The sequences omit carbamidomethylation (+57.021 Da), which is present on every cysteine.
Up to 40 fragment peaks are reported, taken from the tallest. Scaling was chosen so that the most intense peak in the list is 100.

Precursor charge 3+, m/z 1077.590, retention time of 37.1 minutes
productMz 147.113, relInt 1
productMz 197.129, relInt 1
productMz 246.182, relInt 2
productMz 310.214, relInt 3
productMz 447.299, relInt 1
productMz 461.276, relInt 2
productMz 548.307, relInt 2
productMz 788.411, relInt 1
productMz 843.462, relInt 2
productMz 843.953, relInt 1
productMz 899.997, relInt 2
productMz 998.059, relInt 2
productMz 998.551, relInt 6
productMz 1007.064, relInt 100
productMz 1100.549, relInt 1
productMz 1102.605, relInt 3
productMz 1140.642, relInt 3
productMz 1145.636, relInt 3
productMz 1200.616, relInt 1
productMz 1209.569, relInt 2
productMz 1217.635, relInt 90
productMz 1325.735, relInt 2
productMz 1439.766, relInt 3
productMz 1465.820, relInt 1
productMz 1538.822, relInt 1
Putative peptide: FAIQCSRILKLTLFVNGQPRPLESSQVK isolated at M+1
Conf.: 50%
Competing matches: FAIQ[Deamidated]CSRILKLTLFVNGQPRPLESSQVK (confidence 35%)
Deamidation and a 13C precursor both add about 1 Da.
From protein: Protein TFG (TFG, Q92734) | Location: 76-103 | Organism: Homo sapiens
Annotated peaks for the leading candidate:
mz,ion
147.113,y1
246.182,y2
461.276,y4
548.307,y5
843.462,y15++
899.997,y16++
998.059,y18-H2O++
998.551,y18-NH3++
1007.064,y18++
1140.642,y10
1439.766,y13
1538.822,y14

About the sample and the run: This one is from Homo sapiens. Fragmentation: HCD.